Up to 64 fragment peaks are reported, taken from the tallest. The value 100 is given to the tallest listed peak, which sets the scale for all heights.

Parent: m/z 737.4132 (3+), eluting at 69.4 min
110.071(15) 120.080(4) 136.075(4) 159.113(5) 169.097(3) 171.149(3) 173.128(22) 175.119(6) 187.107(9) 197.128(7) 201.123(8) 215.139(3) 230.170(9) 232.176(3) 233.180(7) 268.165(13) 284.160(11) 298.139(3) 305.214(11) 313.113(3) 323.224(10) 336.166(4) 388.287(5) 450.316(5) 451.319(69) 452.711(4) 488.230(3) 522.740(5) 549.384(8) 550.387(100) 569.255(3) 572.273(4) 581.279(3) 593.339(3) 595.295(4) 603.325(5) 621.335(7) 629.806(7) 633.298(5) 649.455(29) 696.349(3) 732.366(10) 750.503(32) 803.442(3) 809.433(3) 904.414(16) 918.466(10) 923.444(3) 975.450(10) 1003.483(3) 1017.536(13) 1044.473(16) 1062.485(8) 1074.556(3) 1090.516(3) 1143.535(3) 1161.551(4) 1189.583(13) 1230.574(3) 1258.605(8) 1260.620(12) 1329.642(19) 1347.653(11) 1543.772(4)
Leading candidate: VSVPTHPEAVGDASLTVVK[TMTpro], 99%
Chemical formula: C92[13C]7H165N23[15N]2O31 | Explained intensity: 71% | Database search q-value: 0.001 | Source protein: Versican core protein (VCAN, P13611) | Protein positions: 101-119 | Species: Homo sapiens | Neutral mass: 2209.218 Da
Ions assigned: 110.071 (H immonium), 159.113 (a2), 169.097 (b2-H2O), 173.128 (int SL-CO), 187.107 (b2), 197.128 (int VP), 201.123 (int SL), 215.139 (int LT), 268.165 (b3-H2O), 284.160 (int SVP), 298.139 (int PEA), 305.214 (whole tag), 336.166 (int PTH), 451.319 (y1), 550.387 (y2), 569.255 (int PEAVGD), 593.339 (a6), 595.295 (b12(2+)), 603.325 (b6-H2O), 621.335 (b6), 633.298 (int PTHPEA), 649.455 (y3), 750.503 (y4), 918.466 (b9), 1017.536 (b10), 1074.556 (b11), 1189.583 (b12), 1260.620 (b13), 1329.642 (b14-H2O), 1347.653 (b14), 1543.772 (b16-H2O)

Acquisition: In terms of species, the sample is from Homo sapiens. The proteins had been digested by trypsin. Which instrument and fragmentation? Orbitrap Exploris 480 and HCD.